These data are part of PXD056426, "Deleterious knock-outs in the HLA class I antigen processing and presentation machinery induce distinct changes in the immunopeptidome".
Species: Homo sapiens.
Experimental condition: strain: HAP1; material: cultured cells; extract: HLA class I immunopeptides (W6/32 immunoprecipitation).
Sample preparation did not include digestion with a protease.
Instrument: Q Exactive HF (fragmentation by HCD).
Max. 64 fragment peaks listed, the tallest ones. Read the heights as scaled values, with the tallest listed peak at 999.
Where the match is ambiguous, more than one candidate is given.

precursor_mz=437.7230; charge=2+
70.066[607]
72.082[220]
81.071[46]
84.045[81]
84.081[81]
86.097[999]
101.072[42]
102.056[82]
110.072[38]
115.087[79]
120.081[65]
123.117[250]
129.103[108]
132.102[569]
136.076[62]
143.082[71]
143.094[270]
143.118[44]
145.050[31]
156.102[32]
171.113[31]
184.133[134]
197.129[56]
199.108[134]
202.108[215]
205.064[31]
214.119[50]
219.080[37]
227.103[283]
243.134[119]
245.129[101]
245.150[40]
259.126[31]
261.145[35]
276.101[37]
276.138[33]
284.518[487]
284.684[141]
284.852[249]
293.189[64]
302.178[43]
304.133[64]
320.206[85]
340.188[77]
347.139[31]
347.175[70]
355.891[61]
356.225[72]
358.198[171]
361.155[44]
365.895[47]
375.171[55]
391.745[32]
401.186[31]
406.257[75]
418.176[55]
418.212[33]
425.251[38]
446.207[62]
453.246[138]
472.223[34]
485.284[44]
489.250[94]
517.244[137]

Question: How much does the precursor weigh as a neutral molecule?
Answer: 873.431 Da, obtained as 2 × (m/z − 1.00728).

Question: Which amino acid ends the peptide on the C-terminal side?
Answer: That is leucine or isoleucine (L/I).

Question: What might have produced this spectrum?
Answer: AAAM(+15.99)GVPEI 99%

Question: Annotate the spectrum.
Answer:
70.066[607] Imm-P
72.082[220] Imm-V
81.071[46] n/a
84.045[81] Imm-E-H2O
84.081[81] n/a
86.097[999] Imm-L/I
101.072[42] n/a
102.056[82] Imm-E
110.072[38] n/a
115.087[79] a2
120.081[65] n/a
123.117[250] n/a
129.103[108] n/a
132.102[569] y1
136.076[62] n/a
143.082[71] b2
143.094[270] n/a
143.118[44] n/a
145.050[31] n/a
156.102[32] n/a
171.113[31] n/a
184.133[134] n/a
197.129[56] int(VP)
199.108[134] int(PE-CO)
202.108[215] n/a
205.064[31] int(M(+15.99)G)
214.119[50] b3
219.080[37] int(AM(+15.99))
227.103[283] int(PE)
243.134[119] y2-H2O
245.129[101] n/a
245.150[40] n/a
259.126[31] n/a
261.145[35] y2
276.101[37] int(AM(+15.99)G)
276.138[33] n/a
284.518[487] n/a
284.684[141] n/a
284.852[249] n/a
293.189[64] n/a
302.178[43] n/a
304.133[64] int(M(+15.99)GV)
320.206[85] n/a
340.188[77] y3-H2O
347.139[31] int(AAM(+15.99)G)
347.175[70] n/a
355.891[61] n/a
356.225[72] n/a
358.198[171] y3
361.155[44] b4
365.895[47] n/a
375.171[55] int(AM(+15.99)GV)
391.745[32] n/a
401.186[31] int(M(+15.99)GVP)
406.257[75] n/a
418.176[55] b5
418.212[33] n/a
425.251[38] n/a
446.207[62] n/a
453.246[138] b6-CH4SO
472.223[34] n/a
485.284[44] n/a
489.250[94] a6
517.244[137] b6

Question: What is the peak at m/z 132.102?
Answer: The signal at m/z 132.102 is annotated y1: the last residue (I), charge 1+.

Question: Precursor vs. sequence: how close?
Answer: m/z calculated: 437.7206. Resulting error: +5.5 ppm.

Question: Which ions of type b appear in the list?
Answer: b2, b3, b4, b5 and b6.

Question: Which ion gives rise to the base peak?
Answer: m/z 86.097: Imm-L/I, the immonium ion of leucine or isoleucine.